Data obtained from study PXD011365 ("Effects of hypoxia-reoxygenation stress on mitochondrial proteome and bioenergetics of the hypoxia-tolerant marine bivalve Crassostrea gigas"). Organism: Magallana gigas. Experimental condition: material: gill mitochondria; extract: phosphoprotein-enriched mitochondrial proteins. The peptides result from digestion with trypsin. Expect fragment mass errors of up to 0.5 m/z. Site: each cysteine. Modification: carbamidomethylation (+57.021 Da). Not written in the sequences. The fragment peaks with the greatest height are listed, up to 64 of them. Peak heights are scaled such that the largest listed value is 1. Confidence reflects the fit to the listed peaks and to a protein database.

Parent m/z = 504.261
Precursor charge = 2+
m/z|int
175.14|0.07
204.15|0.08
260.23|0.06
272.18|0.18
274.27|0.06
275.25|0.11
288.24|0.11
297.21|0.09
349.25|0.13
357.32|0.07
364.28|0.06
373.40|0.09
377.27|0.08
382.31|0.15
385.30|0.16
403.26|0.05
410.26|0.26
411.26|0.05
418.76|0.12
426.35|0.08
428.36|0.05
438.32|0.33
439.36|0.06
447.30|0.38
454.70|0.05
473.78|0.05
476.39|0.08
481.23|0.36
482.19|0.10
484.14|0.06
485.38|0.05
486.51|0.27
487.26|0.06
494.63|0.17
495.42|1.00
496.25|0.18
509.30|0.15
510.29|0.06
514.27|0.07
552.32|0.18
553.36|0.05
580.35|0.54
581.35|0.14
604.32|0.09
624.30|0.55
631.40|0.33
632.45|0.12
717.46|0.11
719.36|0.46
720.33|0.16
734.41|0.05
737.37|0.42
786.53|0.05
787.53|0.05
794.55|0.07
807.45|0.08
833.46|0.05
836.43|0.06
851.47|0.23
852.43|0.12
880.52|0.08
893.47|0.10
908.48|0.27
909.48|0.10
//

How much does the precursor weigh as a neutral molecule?
1006.507 Da, which is the difference m/z − 1.00728 multiplied by 2.

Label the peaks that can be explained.
175.14 → y1
274.27 → y2
373.40 → y3
631.40 → y5
794.55 → y6
851.47 → y7
426.35 → y7^2
908.48 → y8
377.27 → b4
734.41 → b7
349.25 → a4
495.42 → parent-H2O^2
632.45 → y5 iso1
852.43 → y7 iso1
909.48 → y8 iso1

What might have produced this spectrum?
VGGYEEVVR, 95%

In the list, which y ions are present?
y1, y2, y3, y5, y6, y7 and y8.